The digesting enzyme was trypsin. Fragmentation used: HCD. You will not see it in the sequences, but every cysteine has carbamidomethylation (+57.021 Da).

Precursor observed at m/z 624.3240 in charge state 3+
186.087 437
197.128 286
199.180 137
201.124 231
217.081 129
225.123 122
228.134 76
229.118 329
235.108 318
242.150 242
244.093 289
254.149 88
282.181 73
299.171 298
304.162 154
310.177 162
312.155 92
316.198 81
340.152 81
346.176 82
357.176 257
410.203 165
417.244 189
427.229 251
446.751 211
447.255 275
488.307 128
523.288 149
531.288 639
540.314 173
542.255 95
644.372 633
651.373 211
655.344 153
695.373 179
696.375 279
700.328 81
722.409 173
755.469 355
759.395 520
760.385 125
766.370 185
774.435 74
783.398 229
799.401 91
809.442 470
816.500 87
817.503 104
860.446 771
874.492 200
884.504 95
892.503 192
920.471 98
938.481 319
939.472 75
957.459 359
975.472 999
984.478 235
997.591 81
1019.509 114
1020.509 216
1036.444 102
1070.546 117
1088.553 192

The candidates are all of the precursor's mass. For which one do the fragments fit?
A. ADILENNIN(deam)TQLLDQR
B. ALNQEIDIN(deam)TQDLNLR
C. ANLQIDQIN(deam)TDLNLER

The answer is C. Tally of matched b and y ions: 2 for A, 2 for B and 14 for C.

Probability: 0.99
Peaks accounted for:
mz,ion
304.162,y2 +ER
417.244,y3 +L
531.288,y4 +N
644.372,y5 +L
759.395,y6 +D
860.446,y7 +T
975.472,y8 +N(deam)
1088.553,y9 +I
186.087,b2 +AN
299.171,b3 +L
427.229,b4 +Q
540.314,b5 +I
655.344,b6 +D
783.398,b7 +Q
957.459,y8-H2O
1070.546,y9-H2O
410.203,b4-NH3
523.288,b5-NH3
766.370,b7-NH3
201.124,internal ID-CO
217.081,internal N(deam)T
228.134,internal NL
229.118,internal ID
242.150,internal LQ
244.093,internal DQ
357.176,internal QID